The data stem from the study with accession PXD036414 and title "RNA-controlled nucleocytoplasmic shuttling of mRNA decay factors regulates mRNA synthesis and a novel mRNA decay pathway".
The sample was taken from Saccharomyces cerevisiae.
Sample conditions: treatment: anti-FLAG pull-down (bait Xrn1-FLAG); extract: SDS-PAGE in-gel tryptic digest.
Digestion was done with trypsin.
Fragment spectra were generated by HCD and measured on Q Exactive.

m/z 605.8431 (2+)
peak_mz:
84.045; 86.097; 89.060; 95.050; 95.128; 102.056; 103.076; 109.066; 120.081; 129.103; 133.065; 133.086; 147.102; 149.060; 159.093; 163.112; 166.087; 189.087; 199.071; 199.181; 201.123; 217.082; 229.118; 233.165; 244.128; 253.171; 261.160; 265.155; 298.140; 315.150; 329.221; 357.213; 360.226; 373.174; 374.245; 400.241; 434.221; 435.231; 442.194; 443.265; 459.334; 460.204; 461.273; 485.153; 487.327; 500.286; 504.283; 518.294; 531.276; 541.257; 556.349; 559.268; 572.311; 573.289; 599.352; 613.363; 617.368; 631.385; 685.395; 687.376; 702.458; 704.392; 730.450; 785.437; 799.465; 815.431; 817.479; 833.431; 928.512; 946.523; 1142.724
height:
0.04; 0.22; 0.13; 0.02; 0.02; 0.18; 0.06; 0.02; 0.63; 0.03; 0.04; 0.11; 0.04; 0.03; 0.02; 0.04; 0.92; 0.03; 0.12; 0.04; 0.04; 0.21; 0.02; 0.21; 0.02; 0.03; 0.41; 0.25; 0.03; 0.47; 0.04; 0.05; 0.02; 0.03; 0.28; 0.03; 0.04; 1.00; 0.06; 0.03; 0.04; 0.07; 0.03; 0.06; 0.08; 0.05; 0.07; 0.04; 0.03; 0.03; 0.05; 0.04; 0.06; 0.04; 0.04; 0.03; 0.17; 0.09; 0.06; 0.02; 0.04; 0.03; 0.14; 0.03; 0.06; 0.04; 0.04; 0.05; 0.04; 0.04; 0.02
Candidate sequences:
* IFLISGVSEVF: 99%
PTMs: none | Precursor mass error: +5.9 ppm | Backbone bonds with an ion: 8 of 10 | Protein: m7GpppN-mRNA hydrolase (DCP2, P53550) | Taxon: Saccharomyces cerevisiae | Order not shown by the fragments: I1-F2, S5-G6
Assigned peaks: y1 166.09, y2 265.16, b2 261.16, b3 374.25, b4 487.33, b6 631.39, b7 730.45, b8 817.48, b9 946.52, b5-H2O 556.35, b8-H2O 799.47, b9-H2O 928.51, a2 233.17, a4 459.33, a7 702.46, int SE-CO 189.09, int SE-H2O 199.07, int IS 201.12, int SE 217.08, int EV 229.12, int SGV 244.13, int ISGV 357.21, int GVSE 373.17, imm E-H2O 84.05, imm L/I 86.10, imm E 102.06, imm F 120.08